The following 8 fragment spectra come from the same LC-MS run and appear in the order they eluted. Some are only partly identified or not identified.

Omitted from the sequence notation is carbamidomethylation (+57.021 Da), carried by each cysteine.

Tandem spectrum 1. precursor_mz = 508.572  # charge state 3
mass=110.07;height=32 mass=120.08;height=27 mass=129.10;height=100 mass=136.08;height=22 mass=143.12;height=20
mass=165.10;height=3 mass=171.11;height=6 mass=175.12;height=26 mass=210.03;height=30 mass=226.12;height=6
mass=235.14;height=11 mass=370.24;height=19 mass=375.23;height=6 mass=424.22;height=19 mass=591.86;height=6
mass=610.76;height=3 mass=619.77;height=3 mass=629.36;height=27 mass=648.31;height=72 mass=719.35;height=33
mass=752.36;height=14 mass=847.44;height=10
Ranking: unassigned
Precursor neutral mass: 1522.694 Da

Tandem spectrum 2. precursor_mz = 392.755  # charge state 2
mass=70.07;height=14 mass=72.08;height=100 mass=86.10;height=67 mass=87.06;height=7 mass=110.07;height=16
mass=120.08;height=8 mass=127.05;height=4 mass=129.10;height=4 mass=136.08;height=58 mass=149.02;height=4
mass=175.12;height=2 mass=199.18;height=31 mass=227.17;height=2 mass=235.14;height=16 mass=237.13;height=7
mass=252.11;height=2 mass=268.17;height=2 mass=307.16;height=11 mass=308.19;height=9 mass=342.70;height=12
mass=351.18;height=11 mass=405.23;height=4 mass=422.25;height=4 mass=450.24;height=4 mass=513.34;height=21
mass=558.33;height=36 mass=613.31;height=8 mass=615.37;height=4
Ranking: no peptide assigned
Precursor neutral mass: 783.495 Da

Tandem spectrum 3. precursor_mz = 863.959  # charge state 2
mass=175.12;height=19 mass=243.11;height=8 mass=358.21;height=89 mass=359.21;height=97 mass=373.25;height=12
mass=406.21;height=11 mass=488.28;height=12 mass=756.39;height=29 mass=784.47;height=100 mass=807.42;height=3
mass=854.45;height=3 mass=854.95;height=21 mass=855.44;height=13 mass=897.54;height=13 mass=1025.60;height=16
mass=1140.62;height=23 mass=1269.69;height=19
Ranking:
#1 LTNQEDQLPAKDVVR picked at isotope +1 (fairly high)
Modifications: none | Theoretical neutral mass: 1724.9057 Da | Intensity explained: 53% | Precursor neutral mass: 1725.903 Da (M+1 peak)
Assignments: y1 = 175.12; y3 = 373.25; y4 = 488.28; y7 = 784.47; y8 = 897.54; y9 = 1025.60; y10 = 1140.62; y13^2 = 756.39; prec-H2O^2 = 854.45; internal NQ = 243.11; prec-H2O^2 13C = 854.95

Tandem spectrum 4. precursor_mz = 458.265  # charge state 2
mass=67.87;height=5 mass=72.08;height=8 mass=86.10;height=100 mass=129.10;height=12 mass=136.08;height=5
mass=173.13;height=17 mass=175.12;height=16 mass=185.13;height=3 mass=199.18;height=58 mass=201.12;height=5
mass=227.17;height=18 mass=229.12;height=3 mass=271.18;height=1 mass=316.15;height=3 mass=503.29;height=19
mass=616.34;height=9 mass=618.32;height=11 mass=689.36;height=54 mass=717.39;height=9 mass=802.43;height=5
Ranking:
#1 LLADGTIGR (fairly high)
Modifications: none | Theoretical neutral mass: 914.5185 Da | Intensity explained: 77% | Species: Pseudomonas putida | Precursor neutral mass: 914.515 Da
Assignments: y1 = 175.12; y5 = 503.29; y6 = 618.32; y7 = 689.36; b2 = 227.17; a2 = 199.18; internal LA = 185.13; imm. L/I = 86.10

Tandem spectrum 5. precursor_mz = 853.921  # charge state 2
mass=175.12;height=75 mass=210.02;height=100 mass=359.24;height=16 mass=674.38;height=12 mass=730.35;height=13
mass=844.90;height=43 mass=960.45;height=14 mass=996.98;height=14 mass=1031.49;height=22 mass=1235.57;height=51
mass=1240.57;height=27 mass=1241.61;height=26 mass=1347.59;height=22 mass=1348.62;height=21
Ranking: not identified
Precursor neutral mass: 1705.827 Da

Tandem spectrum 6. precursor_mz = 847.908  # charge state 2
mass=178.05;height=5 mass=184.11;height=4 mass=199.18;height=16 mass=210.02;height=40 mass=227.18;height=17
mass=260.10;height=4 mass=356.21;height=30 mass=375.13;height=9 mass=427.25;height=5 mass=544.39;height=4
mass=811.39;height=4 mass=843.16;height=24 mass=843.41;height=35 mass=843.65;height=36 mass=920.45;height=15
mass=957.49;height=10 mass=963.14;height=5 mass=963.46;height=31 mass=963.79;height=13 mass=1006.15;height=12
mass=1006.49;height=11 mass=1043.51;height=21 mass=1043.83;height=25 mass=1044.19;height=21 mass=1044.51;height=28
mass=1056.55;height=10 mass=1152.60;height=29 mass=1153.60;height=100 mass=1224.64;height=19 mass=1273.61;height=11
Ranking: unassigned
Precursor neutral mass: 1693.801 Da

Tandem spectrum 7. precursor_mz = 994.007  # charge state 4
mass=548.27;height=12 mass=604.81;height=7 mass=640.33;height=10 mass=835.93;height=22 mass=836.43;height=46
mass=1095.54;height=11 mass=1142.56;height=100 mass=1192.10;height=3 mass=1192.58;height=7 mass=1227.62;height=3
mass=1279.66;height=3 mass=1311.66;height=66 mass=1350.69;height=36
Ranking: unidentified
Precursor neutral mass: 3971.999 Da

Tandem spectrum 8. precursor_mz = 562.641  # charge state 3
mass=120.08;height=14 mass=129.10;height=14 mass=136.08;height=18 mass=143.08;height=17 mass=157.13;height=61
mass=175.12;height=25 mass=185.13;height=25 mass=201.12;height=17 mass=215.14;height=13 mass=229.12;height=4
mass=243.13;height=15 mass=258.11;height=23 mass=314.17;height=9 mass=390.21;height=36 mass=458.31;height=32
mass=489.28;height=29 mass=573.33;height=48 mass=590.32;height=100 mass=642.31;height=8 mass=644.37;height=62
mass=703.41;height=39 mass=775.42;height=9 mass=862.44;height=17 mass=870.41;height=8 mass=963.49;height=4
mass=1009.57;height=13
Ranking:
#1 EVLDVAAQVTSDGIIR (medium)
Precursor neutral mass: 1684.901 Da
Assignments: y1 = 175.12; y4 = 458.31; y5 = 573.33; b2 = 229.12; a2 = 201.12

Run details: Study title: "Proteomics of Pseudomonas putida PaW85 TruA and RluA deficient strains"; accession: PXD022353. This sample is of Pseudomonas putida KT2440 origin. Sample conditions: strain: PaW85 (KT2440 isogenic); material: whole cells; genotype: truA deletion; medium: M9 glucose + casamino acids; time: mid-log phase. Digestion of the proteins employed trypsin. The instrument was LTQ Orbitrap XL.